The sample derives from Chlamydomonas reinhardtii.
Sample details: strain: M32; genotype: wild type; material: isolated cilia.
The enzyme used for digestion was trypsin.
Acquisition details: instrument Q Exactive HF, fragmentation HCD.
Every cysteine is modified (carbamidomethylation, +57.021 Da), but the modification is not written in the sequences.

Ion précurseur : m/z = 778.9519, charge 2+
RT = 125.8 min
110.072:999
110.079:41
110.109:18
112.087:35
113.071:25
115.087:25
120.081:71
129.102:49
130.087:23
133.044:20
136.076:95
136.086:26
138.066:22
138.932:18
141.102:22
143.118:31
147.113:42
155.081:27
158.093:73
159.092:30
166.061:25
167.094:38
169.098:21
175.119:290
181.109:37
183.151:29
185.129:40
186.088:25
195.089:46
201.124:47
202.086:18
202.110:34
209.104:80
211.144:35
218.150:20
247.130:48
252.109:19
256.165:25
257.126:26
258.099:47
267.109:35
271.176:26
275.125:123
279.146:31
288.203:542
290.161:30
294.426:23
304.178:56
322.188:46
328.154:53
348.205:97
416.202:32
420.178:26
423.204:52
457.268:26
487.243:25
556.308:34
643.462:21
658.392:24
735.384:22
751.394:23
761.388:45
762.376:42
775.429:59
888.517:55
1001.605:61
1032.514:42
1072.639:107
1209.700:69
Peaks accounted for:
| m/z | ion |
|---|---|
| 175.119 | y1 |
| 288.203 | y2 |
| 775.429 | y7 |
| 888.517 | y8 |
| 1001.605 | y9 |
| 1072.639 | y10 |
| 1209.700 | y11 |
| 211.144 | b2 |
| 348.205 | b3 |
| 556.308 | b5 |
| 158.093 | y1-NH3 |
| 271.176 | y2-NH3 |
| 183.151 | a2 |
| 181.109 | internal-HA-CO |
| 185.129 | internal-AL |
| 209.104 | internal-HA |
| 247.130 | internal-HH-CO |
| 275.125 | internal-HH |
| 322.188 | internal-HAL |
| 110.072 | Imm-H |
| 112.087 | Imm-R-NH3 |
Candidates:
1. PLHHALIGTTLDIR: 99%
Modifications: none
Chemical formula: C70H117N21O19
Calculated mass: 1555.8835 Da
Precursor error: +3.7 ppm
Explained intensity: 65%
Cleavages seen: 8 of 13
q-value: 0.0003
Neutral mass: 1555.889 Da
Peptide ends: one end was not made by the enzyme